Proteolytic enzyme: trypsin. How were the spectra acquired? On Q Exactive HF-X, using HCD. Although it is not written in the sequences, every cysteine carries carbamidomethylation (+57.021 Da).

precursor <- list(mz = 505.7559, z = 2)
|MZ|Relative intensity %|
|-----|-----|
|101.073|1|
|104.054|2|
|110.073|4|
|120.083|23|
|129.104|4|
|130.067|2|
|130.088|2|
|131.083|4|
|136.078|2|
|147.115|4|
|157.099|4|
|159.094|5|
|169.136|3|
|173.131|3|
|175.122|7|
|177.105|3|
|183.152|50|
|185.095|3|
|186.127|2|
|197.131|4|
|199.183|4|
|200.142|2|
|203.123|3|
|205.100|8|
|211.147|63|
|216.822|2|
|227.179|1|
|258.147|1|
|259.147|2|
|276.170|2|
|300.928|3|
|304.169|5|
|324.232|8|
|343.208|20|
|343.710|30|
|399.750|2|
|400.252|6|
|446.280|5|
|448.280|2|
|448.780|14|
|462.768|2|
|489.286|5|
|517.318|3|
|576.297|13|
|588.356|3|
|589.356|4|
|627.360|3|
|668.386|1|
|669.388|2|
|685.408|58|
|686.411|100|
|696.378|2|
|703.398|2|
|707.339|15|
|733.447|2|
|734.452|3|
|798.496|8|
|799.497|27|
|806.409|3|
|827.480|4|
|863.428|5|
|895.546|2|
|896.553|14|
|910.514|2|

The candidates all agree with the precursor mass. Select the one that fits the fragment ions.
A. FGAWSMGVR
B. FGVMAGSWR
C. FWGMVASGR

(B)

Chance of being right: 99%
Peaks accounted for: 175.122 y1, 576.297 y5, 707.339 y6, 806.409 y7, 863.428 y8, 205.100 b2, 304.169 b3, 177.105 a2, 104.054 Imm-M, 120.083 Imm-F, 159.094 Imm-W
Likely interfering peptide: LPLPVNVTR, 2+, precursor 504.82. Ions: 211.147 b2, 276.170 y2, 324.232 b3, 489.286 y4, 588.356 y5, 685.408 y6, 798.496 y7, 895.546 y8